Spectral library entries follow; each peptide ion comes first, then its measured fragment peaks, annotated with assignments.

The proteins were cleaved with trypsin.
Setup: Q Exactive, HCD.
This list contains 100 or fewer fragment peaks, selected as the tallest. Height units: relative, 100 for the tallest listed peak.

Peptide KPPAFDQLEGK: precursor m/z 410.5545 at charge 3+
120.081 100 immonium F
129.066 4
129.102 36 y1-18
130.086 9 y1-17
133.060 6
136.075 7
147.112 16 y1
169.097 7 int PA
173.128 9
175.119 3
185.165 18
186.124 10 y2-18
195.112 3 int PP
197.128 7
204.134 46 y2
209.128 3 b2-17
215.139 3 int LE-28
223.108 8
226.154 15 b2
243.134 3 int LE
244.092 14 int DQ
247.109 3
263.103 9 int FD
266.149 22 int PPA
278.185 3
297.192 6
298.141 3
310.176 3
312.158 3
315.166 54 y3-18
323.208 7 b3
333.177 29 y3
349.223 46
373.221 3
377.220 4 b4-17
385.222 3
391.167 3
394.244 75 b4
396.845 23
404.198 2
404.691 2
413.217 10 int PPAF
421.204 2
431.194 11 int PAFD
446.261 48 y4
470.217 2
476.262 8
486.270 5
486.703 2
487.267 6
496.291 17
516.719 8
521.214 2
526.759 2
527.291 13
528.246 15 int PPAFD
539.217 3
541.312 27 b5
556.309 6 y5-18
557.292 37 y5-17
571.343 7
574.318 15 y5
577.306 14
608.339 27
610.315 3
612.382 2
640.379 3
654.306 9
656.337 21 b6
659.596 2
673.365 15
689.345 19 y6
696.351 3
707.408 9
766.383 7 b7-18
767.372 3 b7-17
784.402 15 b7
Confidence: secure

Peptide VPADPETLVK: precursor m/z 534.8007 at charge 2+
120.081 85
129.103 17 y1-18
130.066 32
130.086 12 y1-17
136.076 17
147.113 16 y1
159.092 10
169.134 11 a2
170.060 11
175.120 29
186.091 14
187.108 27
196.145 17
197.130 20 b2
213.088 4
214.155 15
215.103 9
224.140 6
233.096 4
242.151 4
246.155 10
249.124 80
277.119 48
284.125 24 int PAD
288.204 4
298.114 11
299.063 15
323.209 3
326.175 4
357.190 5
383.196 4 b4
402.248 9
438.234 4
444.255 14
460.315 3 y4
484.326 31
485.268 94 y9^2+
513.282 6
525.804 24 prec-18^2+
530.307 29
540.308 4 int PETLV
560.282 22
561.278 4
613.370 31
618.342 4
641.327 4
659.349 52
686.411 56 y6
728.400 39
773.377 4
790.389 100
801.440 32 y7
805.405 5 b8-18
827.464 41
854.411 15
872.474 39 y8
901.425 5
902.419 5
919.427 20
920.437 21
969.526 16 y9
Confidence: secure

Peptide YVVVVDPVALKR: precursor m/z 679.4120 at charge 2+
120.081 2
129.102 9
130.065 6
130.087 2
136.076 26 immonium Y
145.061 2
147.113 3
159.092 7
171.149 11 int VV-28
173.130 1
175.120 9 y1
185.165 3
186.088 2
199.145 16 int VV
199.181 3
200.140 2
201.123 2
212.140 3
227.177 2
228.135 3
235.145 51 a2
240.133 2
244.167 2
246.156 6
263.111 2
263.140 63 b2
273.119 2
298.214 5 int VVV
303.215 1 y2
317.186 3
342.233 8 y6^2+
362.209 42 b3
381.247 2
413.241 2 int VVVD
416.253 2
433.283 6 a4
449.279 3 y8^2+
461.278 18 b4
498.812 6 y9^2+
503.256 5
548.343 12
548.856 2
560.280 32
659.352 17
683.458 100 y6
712.441 2
735.336 3
798.487 41 y7
822.410 10
897.552 59 y8
957.513 7
996.625 43 y9
1056.579 3
1095.505 2
1095.698 37 y10
Confidence: secure

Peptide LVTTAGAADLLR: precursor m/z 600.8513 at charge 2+
101.071 10
119.049 7
120.149 5
129.102 10
130.086 14
133.061 37
136.076 35
143.118 6
155.081 5 int TA-18
159.092 18
173.092 13 int TA
175.108 14 int TT-28
175.119 30 y1
185.092 17 int TT-18
185.165 94 a2
200.139 6
201.087 20
201.124 7 int VT
203.102 12 int TT
213.160 56 b2
250.119 10
256.129 13
258.109 6 int AAD
260.106 5
262.151 5
272.123 7
278.114 8
279.097 10
296.124 18
296.197 6 b3-18
300.155 5 int ADL
301.151 5 int TAGA
314.207 11 b3
322.155 9
327.145 8
329.145 7
343.197 6
350.151 7
355.198 4
356.690 4
368.158 5
397.243 7 b4-18
401.287 34 y3
403.195 5
412.182 6
414.234 6
535.309 6 y11-18^2+
565.298 6
567.633 11
567.961 8
573.635 8
587.351 12 y5
594.323 6
658.390 13 y6
664.365 7
715.410 82 y7
720.124 6
786.447 60 y8
868.119 5
887.494 36 y9
915.157 5
944.514 5
988.542 100 y10
Confidence: secure